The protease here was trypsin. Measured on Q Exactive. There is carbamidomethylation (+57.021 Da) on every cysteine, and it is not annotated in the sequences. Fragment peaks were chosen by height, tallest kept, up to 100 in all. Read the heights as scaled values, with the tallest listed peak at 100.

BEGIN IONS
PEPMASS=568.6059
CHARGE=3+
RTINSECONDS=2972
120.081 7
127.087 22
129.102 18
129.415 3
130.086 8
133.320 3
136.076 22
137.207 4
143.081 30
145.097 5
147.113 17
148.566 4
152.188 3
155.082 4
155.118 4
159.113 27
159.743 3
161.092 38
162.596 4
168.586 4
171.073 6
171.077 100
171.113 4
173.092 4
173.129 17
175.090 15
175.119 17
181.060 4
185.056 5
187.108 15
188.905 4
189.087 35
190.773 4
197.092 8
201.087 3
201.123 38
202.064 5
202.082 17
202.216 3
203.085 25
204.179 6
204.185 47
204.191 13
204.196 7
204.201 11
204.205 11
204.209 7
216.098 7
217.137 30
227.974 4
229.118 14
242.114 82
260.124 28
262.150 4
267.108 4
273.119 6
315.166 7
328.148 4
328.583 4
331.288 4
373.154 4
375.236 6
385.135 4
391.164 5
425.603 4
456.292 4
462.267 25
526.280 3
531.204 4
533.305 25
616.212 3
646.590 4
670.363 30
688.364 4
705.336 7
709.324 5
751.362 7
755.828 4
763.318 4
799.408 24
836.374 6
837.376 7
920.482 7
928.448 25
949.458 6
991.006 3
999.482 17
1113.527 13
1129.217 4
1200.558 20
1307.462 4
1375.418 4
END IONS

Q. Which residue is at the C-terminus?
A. Arginine (R)

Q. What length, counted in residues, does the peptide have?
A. Number of residues: 16.

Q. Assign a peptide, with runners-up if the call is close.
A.
  STAMLSNAEEHASLSR (confidence 99%)

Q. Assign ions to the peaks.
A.
ion	m/z
internal TA-CO	145.097
internal TA-H2O	155.082
a2	161.092
b2-H2O	171.077
internal TA	173.092
internal LS-CO	173.129
internal AM-CO	175.090
y1	175.119
b2	189.087
internal AE	201.087
internal LS	201.123
internal SN	202.082
internal AM	203.085
b3-H2O	242.114
b3	260.124
y2	262.150
internal EH	267.108
internal SNA	273.119
internal LSN	315.166
b4-H2O	373.154
y3	375.236
b4	391.164
y4	462.267
y5	533.305
y6	670.363
y7	799.408
y8	928.448
y9	999.482
y10	1113.527
y11	1200.558

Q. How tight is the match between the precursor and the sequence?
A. By calculation the m/z is 568.6054, which means an error of +0.8 ppm.

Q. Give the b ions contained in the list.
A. b2, b3 and b4.